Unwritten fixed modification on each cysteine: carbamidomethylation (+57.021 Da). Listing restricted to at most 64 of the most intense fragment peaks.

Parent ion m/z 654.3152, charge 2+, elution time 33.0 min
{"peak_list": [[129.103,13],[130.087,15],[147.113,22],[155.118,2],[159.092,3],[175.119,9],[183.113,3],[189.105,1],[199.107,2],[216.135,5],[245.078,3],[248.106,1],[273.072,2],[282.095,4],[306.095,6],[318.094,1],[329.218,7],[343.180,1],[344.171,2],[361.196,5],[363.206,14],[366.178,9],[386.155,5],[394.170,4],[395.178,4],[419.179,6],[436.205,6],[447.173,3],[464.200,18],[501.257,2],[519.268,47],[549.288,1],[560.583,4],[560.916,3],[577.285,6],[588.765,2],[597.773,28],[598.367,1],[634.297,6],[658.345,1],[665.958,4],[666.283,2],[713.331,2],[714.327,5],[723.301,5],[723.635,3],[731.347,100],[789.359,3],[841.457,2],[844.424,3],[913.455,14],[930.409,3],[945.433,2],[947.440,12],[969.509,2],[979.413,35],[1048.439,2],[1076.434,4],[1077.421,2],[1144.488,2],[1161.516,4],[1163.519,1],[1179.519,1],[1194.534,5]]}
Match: FRCLPDGTWR 0.90
Mods: only the fixed ones | Formula: C58H86N18O15S | Calculated monoisotopic mass: 1306.6241 Da | Share of listed intensity explained: 49% | Bond coverage: 6 of 9 | Source protein: Complement component C6 (C6, P13671) | Position in protein: 684-693 | Observed mass: 1306.616 Da
Explained peaks: 159.092 imm W, 175.119 y1, 344.171 y2-NH3, 361.196 y2, 366.178 y6++, 436.205 a3, 447.173 b3-NH3, 464.200 b3, 501.257 y4-H2O, 519.268 y4, 577.285 b4, 634.297 y5, 713.331 y6-H2O, 714.327 y6-NH3, 731.347 y6, 789.359 b6, 844.424 y7, 930.409 b8-NH3, 947.440 b8

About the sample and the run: organism=Homo sapiens. The experiment used HCD for fragmentation.